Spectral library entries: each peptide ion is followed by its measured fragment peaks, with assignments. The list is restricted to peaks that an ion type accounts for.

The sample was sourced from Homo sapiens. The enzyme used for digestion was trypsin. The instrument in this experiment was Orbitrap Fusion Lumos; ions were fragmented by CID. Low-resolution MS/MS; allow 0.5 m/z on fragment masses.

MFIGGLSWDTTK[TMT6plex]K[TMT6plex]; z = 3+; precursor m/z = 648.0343
776.07 [100][y10²⁺] 662.50 [65][y7²⁺] 832.65 [59][y11²⁺] 619.04 [41][y6²⁺] 747.32 [19][y9²⁺] 775.10 [16][b12-H2O²⁺]
719.03 [16][y8²⁺] 376.23 [15][y1] 279.08 [14][b2] 525.81 [14][y5²⁺] 783.96 [12][b12²⁺] 251.10 [11][a2]
468.38 [11][y4²⁺] 604.30 [10][y12³⁺] 374.13 [10][b3-H2O] 392.16 [7][b3] 906.08 [7][y12²⁺] 706.31 [5][b7]
449.27 [3][b4] 506.23 [2][b5] 892.60 [2][b8]
P(correct): 99%

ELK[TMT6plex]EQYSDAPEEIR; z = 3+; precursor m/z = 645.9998
600.24 [100][b3] 916.45 [80][y8] 288.22 [58][y2] 917.44 [54][y8 M+1] 510.96 [52][b6²⁺] 546.19 [52][y4]
829.35 [48][y7] 847.81 [38][y12²⁺] 1079.47 [37][y9] 839.48 [37][b5-H2O] 714.36 [37][y6] 830.30 [31][y7 M+1]
322.23 [31][y5²⁺] 601.38 [30][b3 M+1] 582.44 [30][b3-H2O] 626.25 [28][y5-NH3] 429.28 [25][b5²⁺] 547.18 [24][y4 M+1]
554.51 [24][b7²⁺] 417.28 [24][y3] 711.34 [18][b4-H2O] 729.30 [16][b4]
P(correct): 99%

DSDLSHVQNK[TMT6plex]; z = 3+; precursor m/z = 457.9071
585.38 [100][y8²⁺] 471.34 [55][y6²⁺] 527.93 [30][y7²⁺] 451.91 [28][precursor-H2O³⁺] 490.30 [13][y2] 427.76 [11][y5²⁺]
203.02 [10][b2] 441.72 [8][b8²⁺] 318.07 [7][b3] 431.17 [7][b4] 300.14 [7][b3-H2O] 175.02 [7][a2]
309.68 [4][y3²⁺] 413.11 [3][b4-H2O] 376.19 [3][y1] 403.17 [3][a4] 498.87 [2][b9²⁺] 491.27 [2][y2 M+1]
432.04 [1][b4 M+1] 414.06 [1][b4-H2O M+1]
P(correct): 99%

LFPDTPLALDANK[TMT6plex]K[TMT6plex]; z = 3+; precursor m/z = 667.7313
581.12 [100][y12³⁺] 871.17 [31][y12²⁺] 575.07 [14][y12-H2O³⁺] 714.59 [9][y9²⁺] 261.12 [2][b2]
P(correct): 99%

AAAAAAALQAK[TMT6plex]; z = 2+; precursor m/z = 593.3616
376.25 [100][y1] 447.28 [96][y2] 810.41 [79][b10] 575.33 [72][y3] 611.33 [57][b8] 739.39 [57][b9]
498.26 [37][b7] 688.44 [36][y4] 584.59 [23][precursor-H2O²⁺] 759.45 [22][y5] 811.40 [17][b10 M+1] 427.21 [17][b6]
576.29 [13][y3 M+1] 830.50 [13][y6] 740.34 [12][b9 M+1] 612.34 [10][b8 M+1] 448.29 [9][y2 M+1] 356.14 [8][b5]
377.27 [7][y1 M+1] 689.38 [7][y4 M+1] 499.22 [6][b7 M+1] 760.43 [5][y5 M+1] 901.59 [5][y7] 285.16 [4][b4]
522.31 [4][y9²⁺] 831.54 [3][y6 M+1] 792.40 [3][b10-H2O] 470.27 [2][a7] 428.26 [2][b6 M+1] 399.17 [2][a6]
486.89 [2][y8²⁺] 671.38 [2][y4-NH3] 214.12 [1][b3]
P(correct): 99%

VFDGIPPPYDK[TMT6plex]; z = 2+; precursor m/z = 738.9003
473.33 [100][y6²⁺] 945.54 [97][y6] 532.25 [33][b5] 946.51 [27][y6 M+1] 504.22 [13][a5] 376.27 [6][y1]
424.74 [5][y5²⁺] 533.25 [5][b5 M+1] 751.39 [4][y4] 848.44 [3][y5] 419.12 [3][b4] 514.20 [3][b5-H2O]
362.14 [3][b3] 491.28 [1][y2] 654.38 [1][y3] 849.46 [1][y5 M+1]
P(correct): 99%